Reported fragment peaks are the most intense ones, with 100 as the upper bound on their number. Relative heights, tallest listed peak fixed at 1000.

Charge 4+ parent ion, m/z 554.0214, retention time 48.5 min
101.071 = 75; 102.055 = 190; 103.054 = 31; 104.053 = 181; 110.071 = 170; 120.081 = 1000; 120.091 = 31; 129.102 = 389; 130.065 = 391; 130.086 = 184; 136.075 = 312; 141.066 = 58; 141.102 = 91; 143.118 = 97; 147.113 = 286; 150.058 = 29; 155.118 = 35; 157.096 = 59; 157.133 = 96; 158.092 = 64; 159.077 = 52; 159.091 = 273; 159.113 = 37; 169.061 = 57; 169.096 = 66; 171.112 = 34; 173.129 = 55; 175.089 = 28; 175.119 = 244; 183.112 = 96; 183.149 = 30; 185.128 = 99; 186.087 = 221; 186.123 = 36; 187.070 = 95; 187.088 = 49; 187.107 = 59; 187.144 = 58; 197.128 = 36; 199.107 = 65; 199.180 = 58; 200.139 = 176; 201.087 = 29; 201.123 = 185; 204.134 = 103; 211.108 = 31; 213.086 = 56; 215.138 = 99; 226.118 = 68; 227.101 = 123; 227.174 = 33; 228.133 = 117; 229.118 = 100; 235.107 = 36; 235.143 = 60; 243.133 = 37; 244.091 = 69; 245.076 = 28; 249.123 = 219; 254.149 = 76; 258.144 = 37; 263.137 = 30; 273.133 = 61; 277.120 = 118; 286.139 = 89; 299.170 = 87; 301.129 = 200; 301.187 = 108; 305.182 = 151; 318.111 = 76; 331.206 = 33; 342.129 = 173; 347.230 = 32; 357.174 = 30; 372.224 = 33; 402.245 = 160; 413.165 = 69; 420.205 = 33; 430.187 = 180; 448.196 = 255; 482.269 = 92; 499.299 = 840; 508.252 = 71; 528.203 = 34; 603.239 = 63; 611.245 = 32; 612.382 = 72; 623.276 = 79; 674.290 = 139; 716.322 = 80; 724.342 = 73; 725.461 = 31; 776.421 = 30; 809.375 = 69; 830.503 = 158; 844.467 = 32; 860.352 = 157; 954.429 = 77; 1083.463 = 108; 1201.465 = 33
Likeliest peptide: HYFPEADPEDWTLIPAGVR
P(correct): 99%
Modifications: none
Monoisotopic mass: 2212.0589 Da
Mass error: -1.1 ppm
Explained intensity: 44%
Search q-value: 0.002
Protein match: Malate dehydrogenase (quinone) (PCOR1329_LOCUS59276, A0ABN9VLV4)
Location: 298-316
Measured neutral mass: 2212.056 Da
Interpreted peaks: 102.055 -> imm. E; 110.071 -> imm. H; 120.081 -> imm. F; 136.075 -> imm. Y; 158.092 -> y1-NH3; 159.091 -> imm. W; 175.119 -> y1; 226.118 -> int. PAG; 228.133 -> int. AGV; 273.133 -> b4²⁺; 301.129 -> b2; 331.206 -> y3; 342.129 -> int. DPE; 402.245 -> y4; 413.165 -> int. PEAD; 420.205 -> a3; 430.187 -> b3-H2O; 448.196 -> b3; 482.269 -> y5-NH3; 499.299 -> y5; 612.382 -> y6; 674.290 -> b5; 725.461 -> y7; 860.352 -> b7; 1201.465 -> b10

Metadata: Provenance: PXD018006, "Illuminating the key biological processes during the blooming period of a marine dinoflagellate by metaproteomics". The biological material was derived from Prorocentrum donghaiense. Cleaved with trypsin. Run on Q Exactive HF, fragmented with HCD.